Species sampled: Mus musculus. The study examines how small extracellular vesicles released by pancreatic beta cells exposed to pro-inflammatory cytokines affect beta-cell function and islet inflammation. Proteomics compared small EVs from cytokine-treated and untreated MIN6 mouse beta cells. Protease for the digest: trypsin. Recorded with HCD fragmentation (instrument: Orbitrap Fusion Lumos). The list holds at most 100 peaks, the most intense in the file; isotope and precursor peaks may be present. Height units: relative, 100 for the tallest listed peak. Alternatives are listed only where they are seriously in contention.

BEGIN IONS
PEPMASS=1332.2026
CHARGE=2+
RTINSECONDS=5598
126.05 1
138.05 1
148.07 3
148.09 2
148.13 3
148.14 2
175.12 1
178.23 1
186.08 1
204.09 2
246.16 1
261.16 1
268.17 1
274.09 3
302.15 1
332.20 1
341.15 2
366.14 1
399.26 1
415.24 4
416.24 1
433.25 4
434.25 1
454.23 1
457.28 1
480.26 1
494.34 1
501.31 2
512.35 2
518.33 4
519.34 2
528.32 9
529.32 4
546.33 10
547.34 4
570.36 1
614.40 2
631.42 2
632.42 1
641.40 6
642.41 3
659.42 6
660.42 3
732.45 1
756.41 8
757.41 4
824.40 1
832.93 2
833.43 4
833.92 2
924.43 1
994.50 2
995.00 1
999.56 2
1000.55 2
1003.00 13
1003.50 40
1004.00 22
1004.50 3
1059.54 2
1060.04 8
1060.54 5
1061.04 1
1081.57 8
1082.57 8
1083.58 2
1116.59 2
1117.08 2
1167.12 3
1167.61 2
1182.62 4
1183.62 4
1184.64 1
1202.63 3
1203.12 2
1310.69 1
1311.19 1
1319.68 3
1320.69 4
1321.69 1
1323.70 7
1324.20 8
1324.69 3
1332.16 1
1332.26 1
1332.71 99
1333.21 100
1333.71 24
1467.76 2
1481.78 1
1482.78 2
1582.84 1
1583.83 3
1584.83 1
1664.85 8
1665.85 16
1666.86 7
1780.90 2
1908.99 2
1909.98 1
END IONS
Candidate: LFATLLPQDPTFHTPLDLYAYAR, very high
Mods: none | Elemental formula: C127H187N29O34 | Theoretical neutral mass: 2662.3795 Da | Matched intensity: 35% | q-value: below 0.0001 | Measured neutral mass: 2662.391 Da | Order taken from the database: L1-F2, P7-D9, P10-F12, P15-D17, L18-Y19, A20-Y21
Ions assigned:
* 175.12 = y1
* 246.16 = y2
* 261.16 = b2
* 332.20 = b3
* 341.15 = internal PQD
* 399.26 = internal ATLL
* 415.24 = b4-H2O
* 416.24 = b4-H2O 13C
* 433.25 = b4
* 434.25 = b4 13C
* 454.23 = internal LPQD
* 480.26 = y4
* 518.33 = a5
* 528.32 = b5-H2O
* 529.32 = b5-H2O 13C
* 546.33 = b5
* 547.34 = b5 13C
* 631.42 = a6
* 632.42 = a6 13C
* 641.40 = b6-H2O
* 642.41 = b6-H2O 13C
* 659.42 = b6
* 660.42 = b6 13C
* 756.41 = y6
* 757.41 = y6 13C
* 832.93 = y14++
* 833.43 = y14++ 13C
* 994.50 = y17-NH3++
* 995.00 = y17-NH3++ 13C
* 999.56 = b9
* 1000.55 = b9 13C
* 1003.00 = y17++
* 1059.54 = y18++
* 1081.57 = y9
* 1082.57 = y9 13C
* 1083.58 = y9 13C2
* 1182.62 = y10
* 1183.62 = y10 13C
* 1319.68 = y11
* 1320.69 = y11 13C
* 1321.69 = y11 13C2
* 1323.70 = p-NH3++
* 1324.20 = p-NH3++ 13C
* 1481.78 = b13
* 1482.78 = b13 13C
* 1582.84 = b14
* 1664.85 = y14
* 1665.85 = y14 13C
* 1666.86 = y14 13C2